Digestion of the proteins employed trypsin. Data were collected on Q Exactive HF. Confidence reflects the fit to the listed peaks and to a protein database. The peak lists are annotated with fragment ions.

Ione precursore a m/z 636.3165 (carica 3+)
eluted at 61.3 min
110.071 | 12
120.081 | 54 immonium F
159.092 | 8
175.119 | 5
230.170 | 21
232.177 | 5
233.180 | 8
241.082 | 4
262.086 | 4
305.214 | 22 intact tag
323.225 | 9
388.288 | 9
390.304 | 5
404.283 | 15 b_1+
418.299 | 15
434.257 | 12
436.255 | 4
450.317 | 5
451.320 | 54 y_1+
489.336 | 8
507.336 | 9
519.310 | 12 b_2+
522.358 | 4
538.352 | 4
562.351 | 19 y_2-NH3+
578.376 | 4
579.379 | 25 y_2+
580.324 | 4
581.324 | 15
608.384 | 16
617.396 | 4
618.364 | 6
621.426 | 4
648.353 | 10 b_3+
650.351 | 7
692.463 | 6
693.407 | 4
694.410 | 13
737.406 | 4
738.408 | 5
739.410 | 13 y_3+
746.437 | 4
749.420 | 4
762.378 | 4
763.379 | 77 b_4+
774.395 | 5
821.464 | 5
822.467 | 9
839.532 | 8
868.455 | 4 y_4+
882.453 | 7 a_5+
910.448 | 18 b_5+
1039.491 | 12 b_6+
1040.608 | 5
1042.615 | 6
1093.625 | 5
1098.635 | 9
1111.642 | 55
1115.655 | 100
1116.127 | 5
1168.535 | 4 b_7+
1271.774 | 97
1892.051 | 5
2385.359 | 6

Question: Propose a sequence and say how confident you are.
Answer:
- [TMTpro]-VDEDFEEC[Carbamidomethyl]QK[TMTpro]: 0.99